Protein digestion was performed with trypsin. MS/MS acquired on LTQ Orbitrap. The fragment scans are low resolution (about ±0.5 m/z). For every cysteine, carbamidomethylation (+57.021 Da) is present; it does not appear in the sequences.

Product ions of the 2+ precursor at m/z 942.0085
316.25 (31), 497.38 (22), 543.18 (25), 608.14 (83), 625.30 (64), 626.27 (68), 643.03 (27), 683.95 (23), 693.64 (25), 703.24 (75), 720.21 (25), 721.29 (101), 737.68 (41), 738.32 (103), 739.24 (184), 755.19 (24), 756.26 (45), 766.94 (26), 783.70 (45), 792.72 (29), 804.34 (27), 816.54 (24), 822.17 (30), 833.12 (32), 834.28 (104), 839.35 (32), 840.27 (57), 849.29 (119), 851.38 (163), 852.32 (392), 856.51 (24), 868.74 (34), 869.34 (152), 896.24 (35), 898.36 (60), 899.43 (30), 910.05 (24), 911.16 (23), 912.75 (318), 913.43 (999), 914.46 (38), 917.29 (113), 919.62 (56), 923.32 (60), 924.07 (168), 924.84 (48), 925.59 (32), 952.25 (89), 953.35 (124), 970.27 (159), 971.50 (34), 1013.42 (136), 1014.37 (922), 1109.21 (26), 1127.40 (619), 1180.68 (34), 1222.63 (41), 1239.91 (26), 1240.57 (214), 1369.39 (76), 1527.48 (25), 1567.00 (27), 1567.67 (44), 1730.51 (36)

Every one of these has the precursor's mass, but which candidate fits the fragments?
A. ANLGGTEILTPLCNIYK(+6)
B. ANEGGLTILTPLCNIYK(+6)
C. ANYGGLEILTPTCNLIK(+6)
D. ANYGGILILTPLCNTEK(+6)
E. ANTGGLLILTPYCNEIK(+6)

Selected: A, ANLGGTEILTPLCNIYK(+6). Matching b and y ions: 19 for A, 16 for B, 5 for C, 4 for D and 3 for E.

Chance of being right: 99%
Fragment assignments: 316.25 y2 +YK(+6), 543.18 y4 +NI, 703.24 y5 +C, 816.54 y6 +L, 913.43 y7 +P, 1014.37 y8 +T, 1127.40 y9 +L, 1240.57 y10 +I, 792.72 y14^2, 849.29 y15^2 +L, 643.03 b7, 756.26 b8 +I, 869.34 b9 +L, 970.27 b10 +T, 1180.68 b12 +PL, 896.24 y7-NH3, 1222.63 y10-H2O, 625.30 b7-H2O, 626.27 b7-NH3, 738.32 b8-H2O, 739.24 b8-NH3, 851.38 b9-H2O, 852.32 b9-NH3, 952.25 b10-H2O, 953.35 b10-NH3, 914.46 y7 isotope